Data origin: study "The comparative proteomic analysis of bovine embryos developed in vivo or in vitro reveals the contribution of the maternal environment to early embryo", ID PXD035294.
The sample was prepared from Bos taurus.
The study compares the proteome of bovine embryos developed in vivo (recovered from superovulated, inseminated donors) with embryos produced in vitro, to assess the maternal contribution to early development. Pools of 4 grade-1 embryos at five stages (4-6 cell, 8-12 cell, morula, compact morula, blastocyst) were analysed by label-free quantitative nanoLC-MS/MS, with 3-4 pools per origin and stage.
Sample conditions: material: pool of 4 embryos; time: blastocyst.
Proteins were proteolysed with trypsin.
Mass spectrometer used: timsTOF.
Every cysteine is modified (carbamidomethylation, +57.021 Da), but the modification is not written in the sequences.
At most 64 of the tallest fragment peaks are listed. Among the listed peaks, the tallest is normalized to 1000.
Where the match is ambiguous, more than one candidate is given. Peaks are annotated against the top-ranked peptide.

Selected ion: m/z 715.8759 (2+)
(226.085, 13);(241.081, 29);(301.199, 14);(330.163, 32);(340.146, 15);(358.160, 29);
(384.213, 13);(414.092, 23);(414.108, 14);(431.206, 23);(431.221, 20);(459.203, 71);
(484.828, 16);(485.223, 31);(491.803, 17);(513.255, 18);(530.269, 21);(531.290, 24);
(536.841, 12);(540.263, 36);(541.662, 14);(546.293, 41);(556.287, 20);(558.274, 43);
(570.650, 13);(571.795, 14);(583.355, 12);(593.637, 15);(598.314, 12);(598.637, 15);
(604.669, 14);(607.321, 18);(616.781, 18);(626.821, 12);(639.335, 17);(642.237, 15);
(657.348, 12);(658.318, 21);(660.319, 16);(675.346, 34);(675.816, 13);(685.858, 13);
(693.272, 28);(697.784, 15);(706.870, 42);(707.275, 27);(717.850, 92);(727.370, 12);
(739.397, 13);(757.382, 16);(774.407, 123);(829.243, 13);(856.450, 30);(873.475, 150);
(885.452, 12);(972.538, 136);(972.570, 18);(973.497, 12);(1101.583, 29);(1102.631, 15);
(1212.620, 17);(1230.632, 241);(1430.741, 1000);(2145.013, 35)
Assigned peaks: b3 (330.163), internal VEE-H2O (340.146), internal VEE (358.160), b4 (459.203), b5-H2O (540.263), y4 (546.293), b5 (558.274), b6-H2O (639.335), b6 (657.348), y5-NH3 (658.318), y5 (675.346), p-H2O 2+ (706.870), y6-NH3 (757.382), y6 (774.407), y7-NH3 (856.450), y7 (873.475), b8 (885.452), y8 (972.538), y9 (1101.583), y10-H2O (1212.620), y10 (1230.632), p (1430.741)
ID: TVEEVVVERNEK
Confidence in the match: 0.99
Competing matches: nothing close
Mods: none
Elemental formula: C60H103N17O23
Monoisotopic mass: 1429.7413 Da
Precursor mass error: -2.8 ppm
Share of listed intensity explained: 73%
Bonds covered: 7 of 11
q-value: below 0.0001
Species: Bos taurus
Neutral mass: 1429.737 Da